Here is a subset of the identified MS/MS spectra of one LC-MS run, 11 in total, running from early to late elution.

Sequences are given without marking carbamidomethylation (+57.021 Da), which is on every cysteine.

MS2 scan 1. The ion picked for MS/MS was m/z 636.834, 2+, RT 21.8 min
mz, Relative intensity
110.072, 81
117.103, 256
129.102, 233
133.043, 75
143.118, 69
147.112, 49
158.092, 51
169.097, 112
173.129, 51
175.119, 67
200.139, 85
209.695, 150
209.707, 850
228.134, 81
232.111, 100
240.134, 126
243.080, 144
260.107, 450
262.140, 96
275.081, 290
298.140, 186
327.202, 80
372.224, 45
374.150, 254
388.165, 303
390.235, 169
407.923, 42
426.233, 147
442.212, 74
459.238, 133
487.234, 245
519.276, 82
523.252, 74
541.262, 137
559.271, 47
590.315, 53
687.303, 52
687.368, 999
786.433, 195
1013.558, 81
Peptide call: VCNLVPAEKDK (very high)
Marked peaks: y1 147.112, y2 262.140, y3 390.235, y4 519.276, y5 590.315, y6 687.368, y7 786.433, y9 1013.558, b2 260.107, b3 374.150, b4 487.234, y1-H2O 129.102, y3-H2O 372.224, a2 232.111, a4 459.238, internal PA 169.097, internal NL-CO 200.139, internal NL 228.134, internal CN 275.081, internal PAE 298.140, internal NLV 327.202, internal CNL 388.165, internal PAEK 426.233, internal PAEKD 541.262, imm. C(cam) 133.043

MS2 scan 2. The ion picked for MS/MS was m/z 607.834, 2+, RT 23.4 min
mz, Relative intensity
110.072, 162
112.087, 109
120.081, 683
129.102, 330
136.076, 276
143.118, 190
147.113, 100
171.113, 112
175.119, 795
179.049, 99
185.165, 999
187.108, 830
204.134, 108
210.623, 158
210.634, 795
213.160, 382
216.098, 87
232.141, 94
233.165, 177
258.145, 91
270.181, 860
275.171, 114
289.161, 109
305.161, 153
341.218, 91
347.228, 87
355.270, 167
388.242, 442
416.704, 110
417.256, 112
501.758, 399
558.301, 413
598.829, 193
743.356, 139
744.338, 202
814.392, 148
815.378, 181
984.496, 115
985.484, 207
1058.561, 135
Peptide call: VLGLAGSNDGRR (very high)
Marked peaks: y1 175.119, y3 388.242, y8++ 416.704, y10++ 501.758, y11++ 558.301, b2 213.160, b3 270.181, y7-H2O 743.356, y7-NH3 744.338, y8-H2O 814.392, y8-NH3 815.378, y10-H2O 984.496, y10-NH3 985.484, a2 185.165, prec-H2O++ 598.829, internal LG-CO 143.118, internal LG 171.113, internal AGS 216.098, imm. R-NH3 112.087

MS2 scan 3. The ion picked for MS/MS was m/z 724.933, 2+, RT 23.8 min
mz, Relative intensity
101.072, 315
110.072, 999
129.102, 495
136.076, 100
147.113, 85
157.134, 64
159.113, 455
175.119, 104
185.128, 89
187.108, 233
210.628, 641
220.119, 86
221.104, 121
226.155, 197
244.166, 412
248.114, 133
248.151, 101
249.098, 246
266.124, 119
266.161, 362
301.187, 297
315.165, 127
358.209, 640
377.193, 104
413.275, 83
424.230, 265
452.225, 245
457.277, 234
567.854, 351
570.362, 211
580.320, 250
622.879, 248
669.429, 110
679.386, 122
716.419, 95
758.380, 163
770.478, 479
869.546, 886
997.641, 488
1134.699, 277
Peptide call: SVQHKVTVLVGGPK (very high)
Marked peaks: y1 147.113, y2 244.166, y3 301.187, y4 358.209, y5 457.277, y6 570.362, y7 669.429, y8 770.478, y9 869.546, y10 997.641, y11 1134.699, y11++ 567.854, b2 187.108, b3 315.165, b4 452.225, b5 580.320, b6 679.386, y1-H2O 129.102, y2-H2O 226.155, y12-H2O++ 622.879, a2 159.113, a4 424.230, prec-NH3++ 716.419, internal QH 266.124, internal HK 266.161, internal VTVL 413.275, imm. Q 101.072, imm. H 110.072

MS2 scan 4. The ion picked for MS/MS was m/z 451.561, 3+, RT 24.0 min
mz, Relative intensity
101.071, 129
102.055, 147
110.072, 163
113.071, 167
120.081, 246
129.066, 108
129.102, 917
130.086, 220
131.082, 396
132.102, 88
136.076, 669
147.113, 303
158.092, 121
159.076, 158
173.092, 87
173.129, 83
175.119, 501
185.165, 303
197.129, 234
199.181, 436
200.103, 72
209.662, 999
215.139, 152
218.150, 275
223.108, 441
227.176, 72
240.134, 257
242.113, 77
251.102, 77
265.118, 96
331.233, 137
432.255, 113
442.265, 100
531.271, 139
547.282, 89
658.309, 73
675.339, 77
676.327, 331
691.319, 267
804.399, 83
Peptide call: ASYEKEADQLAK (high)
Marked peaks: y1 147.113, y2 218.150, y3 331.233, b2 159.076, y1-H2O 129.102, y1-NH3 130.086, y4-NH3 442.265, a2 131.082, imm. Q 101.071, imm. E 102.055, imm. Y 136.076

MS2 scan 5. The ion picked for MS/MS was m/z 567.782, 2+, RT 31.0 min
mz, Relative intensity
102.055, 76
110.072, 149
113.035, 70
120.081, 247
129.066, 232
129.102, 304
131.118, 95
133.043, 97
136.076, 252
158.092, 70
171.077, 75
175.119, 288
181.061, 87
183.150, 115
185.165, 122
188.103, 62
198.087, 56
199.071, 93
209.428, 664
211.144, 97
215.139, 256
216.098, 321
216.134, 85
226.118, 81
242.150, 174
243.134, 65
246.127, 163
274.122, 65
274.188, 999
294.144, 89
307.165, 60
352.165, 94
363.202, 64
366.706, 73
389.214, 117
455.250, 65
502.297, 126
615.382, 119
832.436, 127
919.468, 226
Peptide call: TNSGCLLDVR (very high)
Marked peaks: y1 175.119, y2 274.188, y3 389.214, y4 502.297, y5 615.382, y7 832.436, y8 919.468, b2 216.098, y1-NH3 158.092, b2-H2O 198.087, b2-NH3 199.071, a2 188.103, imm. C(cam) 133.043

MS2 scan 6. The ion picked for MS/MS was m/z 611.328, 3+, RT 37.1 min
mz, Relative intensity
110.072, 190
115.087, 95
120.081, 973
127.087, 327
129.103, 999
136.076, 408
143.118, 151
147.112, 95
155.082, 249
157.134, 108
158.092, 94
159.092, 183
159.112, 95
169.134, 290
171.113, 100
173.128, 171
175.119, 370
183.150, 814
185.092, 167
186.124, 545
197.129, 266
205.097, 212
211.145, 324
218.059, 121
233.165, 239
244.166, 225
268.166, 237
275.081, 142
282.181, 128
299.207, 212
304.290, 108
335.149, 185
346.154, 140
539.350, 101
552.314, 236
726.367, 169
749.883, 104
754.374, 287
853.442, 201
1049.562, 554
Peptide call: LGPLGCGKPVVSDTYLR (very high)
Marked peaks: y1 175.119, y4 552.314, y6 754.374, y7 853.442, y9 1049.562, y13++ 726.367, b2 171.113, b3 268.166, y1-NH3 158.092, a2 143.118, internal GCG 275.081, internal CGK 346.154, imm. Y 136.076

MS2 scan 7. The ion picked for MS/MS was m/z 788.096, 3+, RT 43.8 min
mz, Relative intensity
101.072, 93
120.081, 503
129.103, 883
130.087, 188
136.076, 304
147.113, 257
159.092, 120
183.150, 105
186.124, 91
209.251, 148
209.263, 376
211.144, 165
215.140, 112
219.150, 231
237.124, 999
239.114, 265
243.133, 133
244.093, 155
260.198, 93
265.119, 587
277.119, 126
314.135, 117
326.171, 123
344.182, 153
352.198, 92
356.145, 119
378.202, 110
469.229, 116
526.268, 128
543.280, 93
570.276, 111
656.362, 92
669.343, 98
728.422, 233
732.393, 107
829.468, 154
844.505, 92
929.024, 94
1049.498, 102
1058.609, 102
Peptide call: TYLEGKLDEIAATKTPEELIK (high)
Marked peaks: y1 147.113, y2 260.198, y6 728.422, y7 829.468, y9 1058.609, b2 265.119, b3 378.202, y1-H2O 129.103, y1-NH3 130.087, a2 237.124, internal PEE 356.145, internal PEEL 469.229, imm. Y 136.076

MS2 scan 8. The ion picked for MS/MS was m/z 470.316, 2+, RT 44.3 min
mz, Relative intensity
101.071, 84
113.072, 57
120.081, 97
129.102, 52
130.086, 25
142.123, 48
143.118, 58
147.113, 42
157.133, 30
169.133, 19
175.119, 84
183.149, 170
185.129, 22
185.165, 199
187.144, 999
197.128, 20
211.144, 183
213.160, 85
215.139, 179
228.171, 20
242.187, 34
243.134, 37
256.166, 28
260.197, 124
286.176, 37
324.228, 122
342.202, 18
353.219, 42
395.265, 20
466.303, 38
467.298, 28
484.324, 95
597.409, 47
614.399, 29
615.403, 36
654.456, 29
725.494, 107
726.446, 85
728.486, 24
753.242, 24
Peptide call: TLAAIPLLK (very high)
Marked peaks: y1 147.113, y2 260.197, y6 654.456, y7 725.494, b2 215.139, b3 286.176, y1-H2O 129.102, y1-NH3 130.086, y2-H2O 242.187, b2-H2O 197.128, a2 187.144, internal LA-CO 157.133, internal IP-CO 183.149, internal LA 185.129, internal IP 211.144, internal LAA 256.166, internal IPL 324.228, internal AAIP 353.219, internal AIPL 395.265

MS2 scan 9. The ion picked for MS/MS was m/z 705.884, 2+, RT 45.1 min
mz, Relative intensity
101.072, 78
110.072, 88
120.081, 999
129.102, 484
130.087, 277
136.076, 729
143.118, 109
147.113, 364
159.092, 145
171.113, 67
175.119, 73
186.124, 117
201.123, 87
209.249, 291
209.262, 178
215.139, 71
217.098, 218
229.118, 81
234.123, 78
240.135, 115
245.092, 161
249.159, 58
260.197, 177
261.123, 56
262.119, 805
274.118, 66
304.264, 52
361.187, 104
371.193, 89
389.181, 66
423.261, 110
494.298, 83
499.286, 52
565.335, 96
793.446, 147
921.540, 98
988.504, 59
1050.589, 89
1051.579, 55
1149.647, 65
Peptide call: FNVEKDIAAYIK (very high)
Marked peaks: y1 147.113, y2 260.197, y3 423.261, y4 494.298, y5 565.335, y7 793.446, y8 921.540, y9 1050.589, y10 1149.647, b2 262.119, b3 361.187, b9 988.504, y1-H2O 129.102, y1-NH3 130.087, b2-NH3 245.092, a2 234.123, internal VE-CO 201.123, internal VE 229.118, internal DIAA 371.193, imm. F 120.081, imm. Y 136.076

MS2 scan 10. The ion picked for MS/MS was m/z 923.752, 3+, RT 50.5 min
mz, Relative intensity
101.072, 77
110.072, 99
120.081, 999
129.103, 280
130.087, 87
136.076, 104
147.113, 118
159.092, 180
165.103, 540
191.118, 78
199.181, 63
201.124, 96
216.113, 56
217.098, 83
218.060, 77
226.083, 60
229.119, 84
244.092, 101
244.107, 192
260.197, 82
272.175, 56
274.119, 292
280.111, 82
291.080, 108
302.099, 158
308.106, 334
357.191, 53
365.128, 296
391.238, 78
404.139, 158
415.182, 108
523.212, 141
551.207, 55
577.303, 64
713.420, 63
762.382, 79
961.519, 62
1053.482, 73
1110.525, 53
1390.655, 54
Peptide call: FCGWIDADLSDVGNEEAKNAGEMIK (high)
Marked peaks: y1 147.113, y2 260.197, y3 391.238, y5 577.303, y7 762.382, y9 961.519, y13 1390.655, y20++ 1053.482, b2 308.106, b3 365.128, b4 551.207, y1-H2O 129.103, y1-NH3 130.087, a2 280.111, a4 523.212, internal LS 201.124, internal GW-CO 216.113, internal CG 218.060, internal NE-H2O 226.083, internal ID 229.119, internal NE 244.092, internal GW 244.107, internal DAD 302.099, internal GWI 357.191, internal CGW 404.139, internal IDAD 415.182, imm. F 120.081, imm. W 159.092

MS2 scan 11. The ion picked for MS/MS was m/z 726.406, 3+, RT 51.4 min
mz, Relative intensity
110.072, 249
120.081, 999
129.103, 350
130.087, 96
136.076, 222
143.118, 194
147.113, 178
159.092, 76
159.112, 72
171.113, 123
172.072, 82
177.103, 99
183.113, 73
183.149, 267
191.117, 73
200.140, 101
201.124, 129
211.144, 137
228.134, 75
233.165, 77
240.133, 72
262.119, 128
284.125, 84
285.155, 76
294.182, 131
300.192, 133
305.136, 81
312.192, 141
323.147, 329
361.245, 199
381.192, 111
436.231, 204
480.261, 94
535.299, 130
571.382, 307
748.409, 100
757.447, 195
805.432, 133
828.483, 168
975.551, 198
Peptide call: ANHIVGGVGLGNIFAGEPITLK (very high)
Marked peaks: y1 147.113, y3 361.245, y5 571.382, y7 757.447, y8 828.483, b3 323.147, b4 436.231, b5 535.299, b8 748.409, b9 805.432, y1-H2O 129.103, y1-NH3 130.087, b3-H2O 305.136, internal GL-CO 143.118, internal GL 171.113, internal GN 172.072, internal PI-CO 183.149, internal NI-CO 200.140, internal PI 211.144, internal NI 228.134, internal GEP 284.125, internal LGN 285.155, internal PIT-H2O 294.182, internal PIT 312.192, imm. H 110.072, imm. F 120.081

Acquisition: Source organism: Macrostomum lignano. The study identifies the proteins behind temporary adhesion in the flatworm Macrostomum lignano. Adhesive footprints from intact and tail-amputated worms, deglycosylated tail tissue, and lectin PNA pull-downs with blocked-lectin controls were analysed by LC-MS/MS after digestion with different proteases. Experimental condition: strain: DV1. Protein digestion was performed with trypsin. Instrument used: Q Exactive. Fragmentation used: HCD.